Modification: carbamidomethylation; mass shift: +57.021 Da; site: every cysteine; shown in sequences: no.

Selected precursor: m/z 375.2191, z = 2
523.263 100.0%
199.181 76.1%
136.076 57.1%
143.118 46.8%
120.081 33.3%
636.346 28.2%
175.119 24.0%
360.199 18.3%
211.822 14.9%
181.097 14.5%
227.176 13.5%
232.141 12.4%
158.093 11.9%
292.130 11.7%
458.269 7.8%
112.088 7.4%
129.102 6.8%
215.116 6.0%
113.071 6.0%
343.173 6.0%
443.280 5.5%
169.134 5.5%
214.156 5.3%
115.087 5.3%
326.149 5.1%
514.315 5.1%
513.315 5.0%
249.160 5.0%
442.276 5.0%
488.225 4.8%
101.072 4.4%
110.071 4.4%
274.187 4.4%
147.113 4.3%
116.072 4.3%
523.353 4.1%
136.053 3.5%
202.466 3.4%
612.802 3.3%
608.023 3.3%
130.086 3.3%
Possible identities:
* LLAGYGR | strong
PTMs: none
Theoretical neutral mass: 748.4232 Da
Precursor mass error: +0.6 ppm
Bond coverage: 4 of 6
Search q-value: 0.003
Protein match: D-2-hydroxyacid dehydrogenase family protein (serA1, Q0K5F3)
Protein's organism: Cupriavidus necator
Measured neutral mass: 748.424 Da
Order taken from the database: A3-Y5
Fragment matches:
523.263 100.0% <y5>
199.181 76.1% <a2>
136.076 57.1% <Imm-Y>
143.118 46.8% <?>
120.081 33.3% <?>
636.346 28.2% <y6>
175.119 24.0% <y1>
360.199 18.3% <?>
211.822 14.9% <?>
181.097 14.5% <?>
227.176 13.5% <b2>
232.141 12.4% <y2>
158.093 11.9% <y1-NH3>
292.130 11.7% <AGY internal>
458.269 7.8% <?>
112.088 7.4% <Imm-R-NH3>
129.102 6.8% <?>
215.116 6.0% <y2-NH3>
113.071 6.0% <?>
343.173 6.0% <?>
443.280 5.5% <?>
169.134 5.5% <?>
214.156 5.3% <?>
115.087 5.3% <?>
326.149 5.1% <?>
514.315 5.1% <?>
513.315 5.0% <?>
249.160 5.0% <?>
442.276 5.0% <?>
488.225 4.8% <?>
101.072 4.4% <?>
110.071 4.4% <?>
274.187 4.4% <?>
147.113 4.3% <?>
116.072 4.3% <?>
523.353 4.1% <?>
136.053 3.5% <?>
202.466 3.4% <?>
612.802 3.3% <?>
608.023 3.3% <?>
130.086 3.3% <?>

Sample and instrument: The sample under study is from Cupriavidus necator H16. Sample details: strain: Re2058/pCB113 (derived from H16); material: promoter pull-down eluate from crude protein extract; medium: mineral salts medium with canola oil and urea; treatment: promoter DNA pull-down. Peptides were generated by digestion with trypsin. The peptides were measured on Q Exactive HF. Fragments with a clear isotope pattern were recalculated as singly charged ions.